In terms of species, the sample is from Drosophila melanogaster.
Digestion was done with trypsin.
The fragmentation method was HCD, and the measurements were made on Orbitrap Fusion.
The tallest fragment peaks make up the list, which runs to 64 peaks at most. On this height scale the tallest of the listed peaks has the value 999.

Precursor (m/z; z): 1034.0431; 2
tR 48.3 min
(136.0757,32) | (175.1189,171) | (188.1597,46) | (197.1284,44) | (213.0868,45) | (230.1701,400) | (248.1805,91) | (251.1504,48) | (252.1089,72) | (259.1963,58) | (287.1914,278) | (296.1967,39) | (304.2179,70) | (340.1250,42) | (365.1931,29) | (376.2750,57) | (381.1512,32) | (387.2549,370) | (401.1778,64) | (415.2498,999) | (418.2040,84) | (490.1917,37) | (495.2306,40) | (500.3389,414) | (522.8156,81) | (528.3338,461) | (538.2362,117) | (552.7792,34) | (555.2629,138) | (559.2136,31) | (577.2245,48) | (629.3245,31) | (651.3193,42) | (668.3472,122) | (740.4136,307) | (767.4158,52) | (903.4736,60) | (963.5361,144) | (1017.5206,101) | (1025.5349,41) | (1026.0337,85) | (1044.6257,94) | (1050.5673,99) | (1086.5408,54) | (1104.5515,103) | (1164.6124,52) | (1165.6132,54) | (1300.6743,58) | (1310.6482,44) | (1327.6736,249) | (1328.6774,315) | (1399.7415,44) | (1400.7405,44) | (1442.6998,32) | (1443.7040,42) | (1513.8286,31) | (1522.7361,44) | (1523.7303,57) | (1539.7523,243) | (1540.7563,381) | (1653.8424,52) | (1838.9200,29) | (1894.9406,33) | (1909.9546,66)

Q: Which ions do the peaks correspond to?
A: 175.1189 -> y1 | 418.2040 -> y3 | 555.2629 -> y4 | 668.3472 -> y5 | 767.4158 -> y6 | 963.5361 -> y8 | 1050.5673 -> y9 | 1164.6124 -> y10 | 1327.6736 -> y11 | 1442.6998 -> y12 | 1539.7523 -> y13 | 287.1914 -> b1 | 415.2498 -> b2 | 528.3338 -> b3 | 740.4136 -> b5 | 903.4736 -> b6 | 1017.5206 -> b7 | 1104.5515 -> b8 | 1300.6743 -> b10 | 1399.7415 -> b11 | 401.1778 -> y3-17 | 538.2362 -> y4-17 | 651.3193 -> y5-17 | 1310.6482 -> y11-17 | 1522.7361 -> y13-17 | 1086.5408 -> b8-18 | 259.1963 -> a1 | 387.2549 -> a2 | 500.3389 -> a3 | 1025.5349 -> precursor-17(2+) | 197.1284 -> int(PV) | 213.0868 -> int(PD) | 251.1504 -> int(LH) | 252.1089 -> int(HN) | 296.1967 -> int(PVV) | 365.1931 -> int(LHN) | 381.1512 -> int(HNE) | 490.1917 -> int(PDYN) | 577.2245 -> int(PDYNS) | 136.0757 -> imm Y | 230.1701 -> whole tag | 1026.0337 -> precursor-17(2+) isotope | 1165.6132 -> y10 isotope | 1328.6774 -> y11 isotope | 1400.7405 -> b11 isotope | 1443.7040 -> y12 isotope | 1523.7303 -> y13-17 isotope | 1540.7563 -> y13 isotope

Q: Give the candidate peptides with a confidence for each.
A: (tmt)-GQLPDYNSPVVLHNER
How sure: 99%
Runners-up: nothing close

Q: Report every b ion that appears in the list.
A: b1, b2, b3, b5, b6, b7, b8, b10 and b11.

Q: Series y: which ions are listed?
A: y1, y3, y4, y5, y6, y8, y9, y10, y11, y12 and y13.

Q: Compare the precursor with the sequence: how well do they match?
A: The theoretical value, m/z 1034.0447, yields a relative error of -1.5 ppm.